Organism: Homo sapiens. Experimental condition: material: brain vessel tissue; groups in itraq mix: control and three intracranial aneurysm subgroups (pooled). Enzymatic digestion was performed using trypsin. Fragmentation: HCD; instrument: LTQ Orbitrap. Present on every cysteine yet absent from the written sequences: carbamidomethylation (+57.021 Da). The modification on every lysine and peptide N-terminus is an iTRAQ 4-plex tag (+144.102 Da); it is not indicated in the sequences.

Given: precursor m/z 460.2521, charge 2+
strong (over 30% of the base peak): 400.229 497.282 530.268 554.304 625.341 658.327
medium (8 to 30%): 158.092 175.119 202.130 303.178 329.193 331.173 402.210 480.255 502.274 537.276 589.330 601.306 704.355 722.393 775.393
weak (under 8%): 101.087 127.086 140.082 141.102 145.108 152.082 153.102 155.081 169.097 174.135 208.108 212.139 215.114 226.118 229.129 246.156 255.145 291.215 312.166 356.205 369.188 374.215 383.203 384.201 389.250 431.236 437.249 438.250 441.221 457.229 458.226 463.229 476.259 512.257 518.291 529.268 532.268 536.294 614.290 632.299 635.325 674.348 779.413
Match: ADAETLR
Conf.: 0.99
Mods: only the fixed ones
Calculated mass: 918.4892 Da
Matched intensity: 18%
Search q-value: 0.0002
Protein: Annexin A5 (ANXA5, P08758)
Position in protein: 19-25
Protein's organism: Homo sapiens
Neutral mass: 918.490 Da
Order not shown by the fragments: none
Peak labels: 331.17 b2 | 402.21 b3 | 589.33 y5 | 175.12 y1 | 303.18 a2 | 704.36 y6 | 158.09 y1-17 | 389.25 y3 | 614.29 b5-18 | 145.11 whole tag | 384.20 b3-18 | 632.30 b5 | 374.22 a3 | 518.29 y4